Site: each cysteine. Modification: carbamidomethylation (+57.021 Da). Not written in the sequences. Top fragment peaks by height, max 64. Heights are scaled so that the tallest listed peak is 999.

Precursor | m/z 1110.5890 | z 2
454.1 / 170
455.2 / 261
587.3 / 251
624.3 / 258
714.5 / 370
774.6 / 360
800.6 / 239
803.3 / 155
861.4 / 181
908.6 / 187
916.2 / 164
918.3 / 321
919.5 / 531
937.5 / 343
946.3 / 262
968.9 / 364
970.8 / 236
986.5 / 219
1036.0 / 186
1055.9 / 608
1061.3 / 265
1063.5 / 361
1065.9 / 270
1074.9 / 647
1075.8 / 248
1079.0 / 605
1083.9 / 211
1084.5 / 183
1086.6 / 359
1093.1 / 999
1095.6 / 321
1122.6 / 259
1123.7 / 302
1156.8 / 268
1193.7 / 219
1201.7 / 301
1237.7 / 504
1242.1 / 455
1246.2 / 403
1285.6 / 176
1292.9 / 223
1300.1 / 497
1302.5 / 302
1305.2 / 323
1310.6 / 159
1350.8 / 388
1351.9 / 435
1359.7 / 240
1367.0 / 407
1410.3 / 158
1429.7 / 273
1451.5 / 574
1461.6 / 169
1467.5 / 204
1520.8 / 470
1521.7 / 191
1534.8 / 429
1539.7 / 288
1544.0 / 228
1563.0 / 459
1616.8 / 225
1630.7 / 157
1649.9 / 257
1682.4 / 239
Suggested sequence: AEFPAAIAVLDGFGSGSLTLQR (prob. 0.99)
PTMs: none | Calculated monoisotopic mass: 2219.1586 Da | Bond coverage: 9 of 21 | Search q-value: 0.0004 | Taxon: Ceratopteris richardii | Neutral mass: 2219.163 Da
Peak assignments: y12 = 1237.7, y15 = 1520.8, y13 = 1350.8, y7 = 774.6, y19(2+) = 937.5, y9 = 918.3, y11 = 1122.6, b6 = 587.3, b14 = 1359.7, y15 isotope = 1521.7, y8 = 861.4

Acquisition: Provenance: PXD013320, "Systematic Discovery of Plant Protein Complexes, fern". Source organism: Ceratopteris richardii. Recorded for this sample: run type: fraction series; material: frond extract; extract: native extract, size exclusion chromatography. Proteolysis: trypsin. Spectra were acquired on Orbitrap Fusion. MS2 resolution: low (0.5 m/z tolerance).